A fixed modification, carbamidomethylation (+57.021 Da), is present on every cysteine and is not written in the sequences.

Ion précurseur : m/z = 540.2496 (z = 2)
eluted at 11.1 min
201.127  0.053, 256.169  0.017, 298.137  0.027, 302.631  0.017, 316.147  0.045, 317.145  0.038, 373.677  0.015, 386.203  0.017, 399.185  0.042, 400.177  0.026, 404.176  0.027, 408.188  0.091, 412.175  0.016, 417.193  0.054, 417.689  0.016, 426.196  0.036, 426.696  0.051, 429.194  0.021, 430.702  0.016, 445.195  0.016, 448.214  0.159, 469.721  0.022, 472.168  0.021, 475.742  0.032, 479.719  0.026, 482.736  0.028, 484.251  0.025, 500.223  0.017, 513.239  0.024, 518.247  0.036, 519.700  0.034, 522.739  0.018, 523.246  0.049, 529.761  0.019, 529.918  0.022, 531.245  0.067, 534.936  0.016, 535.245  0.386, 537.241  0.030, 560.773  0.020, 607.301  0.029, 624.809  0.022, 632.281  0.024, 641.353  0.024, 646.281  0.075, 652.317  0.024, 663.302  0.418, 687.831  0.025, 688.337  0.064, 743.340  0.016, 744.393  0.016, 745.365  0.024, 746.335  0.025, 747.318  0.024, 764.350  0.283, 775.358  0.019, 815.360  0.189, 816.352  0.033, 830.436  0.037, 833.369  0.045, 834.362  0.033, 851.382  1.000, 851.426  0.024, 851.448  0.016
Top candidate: DISTQSSGER
Match confidence: 99%
Modifications: none
Share of listed intensity explained: 68%
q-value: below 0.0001
Observed mass: 1078.485 Da
Order not fixed by the main ion series: S7-R10
Fragment assignments: [(851.382, "y8+"), (663.302, "y6+"), (535.245, "y5+"), (764.350, "y7+"), (448.214, "y4+"), (646.281, "y6-NH3+"), (531.245, "precursor-H2O++"), (417.193, "b4+"), (316.147, "b3+"), (833.369, "y8-H2O+"), (399.185, "b4-H2O+"), (317.145, "int(STQ)"), (426.196, "y8++"), (834.362, "y8-NH3+"), (482.736, "y9++"), (298.137, "b3-H2O+"), (404.176, "int(STQS)"), (746.335, "y7-H2O+"), (632.281, "b6+"), (747.318, "y7-NH3+"), (373.677, "y7-H2O++")]

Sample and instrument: The sample material stems from Flavobacterium sp. F52. Recorded for this sample: strain: DSM2064 (UW101); material: whole cells; medium: minimal A medium with xyloglucan. Digestion: trypsin. Instrument for these spectra: Orbitrap Fusion.